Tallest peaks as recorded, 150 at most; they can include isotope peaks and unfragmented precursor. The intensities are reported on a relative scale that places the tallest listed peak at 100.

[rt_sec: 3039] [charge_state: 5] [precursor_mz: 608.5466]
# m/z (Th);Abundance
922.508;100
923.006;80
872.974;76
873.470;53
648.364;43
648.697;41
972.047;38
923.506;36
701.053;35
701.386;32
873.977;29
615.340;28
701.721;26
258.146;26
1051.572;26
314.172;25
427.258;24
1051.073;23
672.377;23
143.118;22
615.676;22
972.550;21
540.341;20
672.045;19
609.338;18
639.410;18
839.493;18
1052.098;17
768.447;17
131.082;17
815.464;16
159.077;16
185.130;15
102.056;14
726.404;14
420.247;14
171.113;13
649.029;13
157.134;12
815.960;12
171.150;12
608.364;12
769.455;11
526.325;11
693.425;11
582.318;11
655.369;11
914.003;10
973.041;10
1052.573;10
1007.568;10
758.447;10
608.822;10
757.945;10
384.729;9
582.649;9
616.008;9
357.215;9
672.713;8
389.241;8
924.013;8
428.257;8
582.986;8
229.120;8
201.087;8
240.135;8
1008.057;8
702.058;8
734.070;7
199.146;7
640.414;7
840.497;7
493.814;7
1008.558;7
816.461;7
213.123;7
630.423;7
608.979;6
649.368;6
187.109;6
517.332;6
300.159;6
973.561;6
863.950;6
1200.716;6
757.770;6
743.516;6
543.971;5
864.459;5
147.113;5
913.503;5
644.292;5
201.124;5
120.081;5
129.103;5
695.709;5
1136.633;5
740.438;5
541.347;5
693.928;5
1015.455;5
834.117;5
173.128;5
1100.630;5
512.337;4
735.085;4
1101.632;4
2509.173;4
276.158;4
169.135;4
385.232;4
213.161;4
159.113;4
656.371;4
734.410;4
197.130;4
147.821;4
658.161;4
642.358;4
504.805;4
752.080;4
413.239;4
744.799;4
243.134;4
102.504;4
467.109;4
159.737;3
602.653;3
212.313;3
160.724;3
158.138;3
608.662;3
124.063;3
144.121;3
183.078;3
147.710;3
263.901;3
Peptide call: LAEIIVEAVSAVVDDEGKVDKDLIKIEK - very strong
Modified residues: none | Precursor error: +5.5 ppm
Assigned peaks: 102.056 imm E; 129.103 y1-H2O; 131.082 int(SA-CO); 143.118 int(AV-CO); 144.121 int(AV-CO) M+1; 147.113 y1; 157.134 a2; 158.138 a2 M+1; 159.077 int(SA); 159.113 int(VS-CO); 171.113 int(AV); 171.150 int(VV-CO); 183.078 int(AE-H2O); 185.130 b2; 187.109 int(VS); 199.146 int(VV); 201.087 int(AE); 201.124 int(VE-CO); 213.161 int(IV); 229.120 int(VE); 243.134 int(EI); 258.146 y2-H2O; 276.158 y2; 300.159 int(VEA); 314.172 b3; 357.215 int(KDL); 389.241 y3; 413.239 int(IVEA); 427.258 b4; 428.257 b4 M+1; 493.814 y8²⁺; 517.332 y4; 540.341 b5; 541.347 b5 M+1; 543.971 y14³⁺; 582.318 y15³⁺; 582.649 y15³⁺ M+1; 582.986 y15³⁺ M+2; 615.340 y16³⁺; 615.676 y16³⁺ M+1; 616.008 y16³⁺ M+2; 630.423 y5; 639.410 b6; 640.414 b6 M+1; 648.364 y17³⁺; 648.697 y17³⁺ M+1; 649.029 y17³⁺ M+2; 649.368 y17³⁺ M+3; 672.045 y18³⁺; 672.377 y18³⁺ M+1; 672.713 y18³⁺ M+2; 693.425 y12²⁺; 693.928 y12²⁺ M+1; 701.053 y19³⁺; 701.386 y19³⁺ M+1; 701.721 y19³⁺ M+2; 702.058 y19³⁺ M+3; 734.070 y20³⁺; 734.410 y20³⁺ M+1; 743.516 y6; 757.770 y21³⁺; 757.945 y13²⁺; 758.447 y13²⁺ M+1; 768.447 b7; 769.455 b7 M+1; 815.464 y14²⁺; 815.960 y14²⁺ M+1; 816.461 y14²⁺ M+2; 839.493 b8; 840.497 b8 M+1; 872.974 y15²⁺; 873.470 y15²⁺ M+1; 873.977 y15²⁺ M+2; 913.503 y16-H2O²⁺; 914.003 y16-NH3²⁺; 922.508 y16²⁺; 923.006 y16²⁺ M+1; 923.506 y16²⁺ M+2; 924.013 y16²⁺ M+3; 972.047 y17²⁺; 972.550 y17²⁺ M+1; 1007.568 y18²⁺; 1051.073 y19²⁺; 1051.572 y19²⁺ M+1; 1100.630 y20²⁺; 1200.716 y10

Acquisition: Species listed for the study: Nitratidesulfovibrio vulgaris str. Hildenborough and Methanococcus maripaludis S2. Digested with trypsin. Peptides were fragmented with HCD and the spectra were recorded on Orbitrap Exploris 480.